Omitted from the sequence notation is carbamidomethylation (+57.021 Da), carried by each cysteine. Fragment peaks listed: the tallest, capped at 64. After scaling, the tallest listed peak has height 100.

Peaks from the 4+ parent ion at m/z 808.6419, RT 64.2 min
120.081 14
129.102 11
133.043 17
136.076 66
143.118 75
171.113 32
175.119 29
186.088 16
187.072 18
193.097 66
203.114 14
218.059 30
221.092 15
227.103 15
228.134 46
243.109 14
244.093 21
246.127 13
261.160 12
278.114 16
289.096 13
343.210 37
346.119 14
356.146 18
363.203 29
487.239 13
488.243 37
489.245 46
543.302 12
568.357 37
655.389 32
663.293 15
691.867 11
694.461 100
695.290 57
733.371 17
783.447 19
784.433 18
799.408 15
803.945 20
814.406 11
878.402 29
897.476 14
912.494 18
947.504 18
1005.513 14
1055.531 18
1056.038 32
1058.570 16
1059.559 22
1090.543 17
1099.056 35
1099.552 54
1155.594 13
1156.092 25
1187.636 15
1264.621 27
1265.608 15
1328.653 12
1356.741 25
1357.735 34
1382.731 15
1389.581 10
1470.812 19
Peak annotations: 175.119 = y1, 343.210 = y3, 568.357 = y5, 655.389 = y6, 784.433 = y7, 912.494 = y8, 1059.559 = y9, 1187.636 = y10, 1357.735 = y12, 1470.812 = y13, 897.476 = y16++, 1005.513 = y18++, 1056.038 = y19++, 1099.552 = y20++, 733.371 = y20+++, 1156.092 = y21++, 1264.621 = y23++, 1328.653 = y25++, 171.113 = b2, 228.134 = b3, 1090.543 = y20-H2O++, 143.118 = a2, 186.088 = internal GQ, 187.072 = internal GE, 193.097 = internal GY-CO, 218.059 = internal GC, 221.092 = internal GY, 243.109 = internal GQG, 278.114 = internal GYG, 289.096 = internal AGC, 346.119 = internal GAGC, 120.081 = imm. F, 133.043 = imm. C(cam), 136.076 = imm. Y
Sequence: GIGYGQGAGCLSTDTGEHLGLQFQQ[+0.9840]SPKPAR (prob. 50%); else GIGYGQGAGCLSTDTGEHLGLQFQ[+0.9840]QSPKPAR (prob. 45%)
The doubt is over which residue is modified.
Organism: Homo sapiens

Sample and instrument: The sample under study is from Homo sapiens. Sample conditions: clinical group: histologically normal; time: fetal; material: heart; extract: basic reversed-phase peptide fractionation; method: basic reversed-phase fractionation, LTQ Orbitrap Elite; fraction: 04. Protease: trypsin. The method of fragmentation was HCD.